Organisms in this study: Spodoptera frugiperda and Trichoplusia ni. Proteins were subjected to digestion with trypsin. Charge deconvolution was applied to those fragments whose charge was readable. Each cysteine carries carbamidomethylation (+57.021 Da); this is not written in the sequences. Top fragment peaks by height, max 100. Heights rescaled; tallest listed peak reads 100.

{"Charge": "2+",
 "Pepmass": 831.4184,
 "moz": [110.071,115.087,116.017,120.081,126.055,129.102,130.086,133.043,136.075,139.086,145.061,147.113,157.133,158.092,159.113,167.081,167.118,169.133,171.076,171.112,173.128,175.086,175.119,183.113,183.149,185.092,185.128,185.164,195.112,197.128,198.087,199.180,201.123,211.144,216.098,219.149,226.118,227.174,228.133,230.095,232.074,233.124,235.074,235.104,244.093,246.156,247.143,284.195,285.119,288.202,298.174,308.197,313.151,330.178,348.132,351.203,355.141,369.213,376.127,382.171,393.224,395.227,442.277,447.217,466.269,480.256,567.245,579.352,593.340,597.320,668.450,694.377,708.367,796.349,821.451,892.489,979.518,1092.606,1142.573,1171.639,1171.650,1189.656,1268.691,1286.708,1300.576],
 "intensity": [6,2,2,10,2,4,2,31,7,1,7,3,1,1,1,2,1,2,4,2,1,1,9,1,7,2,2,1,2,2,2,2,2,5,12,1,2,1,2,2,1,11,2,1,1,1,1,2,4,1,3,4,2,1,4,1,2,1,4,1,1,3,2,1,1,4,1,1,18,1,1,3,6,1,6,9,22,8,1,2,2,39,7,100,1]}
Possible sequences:
1) SGACPPLSALDLSFAR [99%]
Chemical formula: C72H116N20O23S | Share of listed intensity explained: 78% | Cleavages seen: 14 of 15 | Neutral mass: 1660.822 Da | Order taken from the database: S1-G2
Identified fragments: 120.081 (imm(F)), 133.043 (imm(C(cam))), 145.061 (b2), 157.133 (AL-CO internal), 158.092 (y1-NH3), 167.118 (PP-CO internal), 173.128 (LS-CO internal), 175.119 (y1), 183.113 (LS-H2O internal), 183.149 (PL-CO internal), 185.128 (AL internal), 195.112 (PP internal), 198.087 (b3-H2O), 201.123 (LS internal), 211.144 (PL internal), 216.098 (b3), 232.074 (AC internal), 246.156 (y2), 298.174 (PLS internal), 308.197 (PPL internal), 348.132 (a4), 355.141 (CPP internal), 369.213 (PLSA internal), 376.127 (b4), 393.224 (y3), 395.227 (PPLS internal), 466.269 (PPLSA internal), 480.256 (y4), 579.352 (PPLSAL internal), 593.340 (y5), 597.320 (PLSALD internal), 708.367 (y6), 821.451 (y7), 892.489 (y8), 979.518 (y9), 1092.606 (y10), 1171.650 (y11-H2O), 1189.656 (y11), 1268.691 (y12-H2O), 1286.708 (y12)